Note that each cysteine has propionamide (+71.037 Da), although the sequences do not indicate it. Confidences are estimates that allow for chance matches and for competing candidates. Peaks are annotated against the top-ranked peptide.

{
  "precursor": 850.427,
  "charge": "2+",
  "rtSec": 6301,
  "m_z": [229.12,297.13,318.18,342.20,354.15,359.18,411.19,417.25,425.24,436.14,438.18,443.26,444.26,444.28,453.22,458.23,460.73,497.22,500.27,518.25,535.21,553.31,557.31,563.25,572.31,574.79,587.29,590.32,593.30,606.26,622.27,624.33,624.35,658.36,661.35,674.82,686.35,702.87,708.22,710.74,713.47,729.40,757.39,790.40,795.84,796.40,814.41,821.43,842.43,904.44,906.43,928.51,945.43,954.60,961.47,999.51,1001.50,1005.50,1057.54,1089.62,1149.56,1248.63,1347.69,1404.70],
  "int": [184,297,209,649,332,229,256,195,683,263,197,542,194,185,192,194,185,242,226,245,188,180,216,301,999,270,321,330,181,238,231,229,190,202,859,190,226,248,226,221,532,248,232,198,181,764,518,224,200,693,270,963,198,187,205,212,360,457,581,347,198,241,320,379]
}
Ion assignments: 297.13 y2, 354.15 y3, 453.22 y4, 796.40 y7, 229.12 b2, 342.20 b3, 590.32 b5, 661.35 b6, 790.40 b7, 904.44 b8, 1001.50 b9, 425.24 b4-H2O, 572.31 b5-H2O
Putative IDs:
1. DILTFAENPFVVGMF [very strong]
Modifications: none; Molecular formula: C81H118N16O22S; Monoisotopic mass: 1698.8327 Da; Bonds covered: 10 of 14; Observed mass: 1698.839 Da; Specificity: one end was not made by the enzyme; Stretches of unproven order: D1-I2, T4-F5, F10-V11, M14-F15

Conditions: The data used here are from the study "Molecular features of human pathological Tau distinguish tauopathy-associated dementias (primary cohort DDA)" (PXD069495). Organism: Homo sapiens. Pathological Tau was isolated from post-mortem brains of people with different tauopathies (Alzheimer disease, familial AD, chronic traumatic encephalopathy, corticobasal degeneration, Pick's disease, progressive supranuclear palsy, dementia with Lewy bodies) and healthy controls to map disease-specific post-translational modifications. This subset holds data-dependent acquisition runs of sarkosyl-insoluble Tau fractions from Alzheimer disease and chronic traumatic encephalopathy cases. Experimental condition: material: cerebral cortex; clinical group: chronic traumatic encephalopathy; extract: sarkosyl-insoluble fraction. Digestion protease: trypsin. These spectra were measured on timsTOF Pro.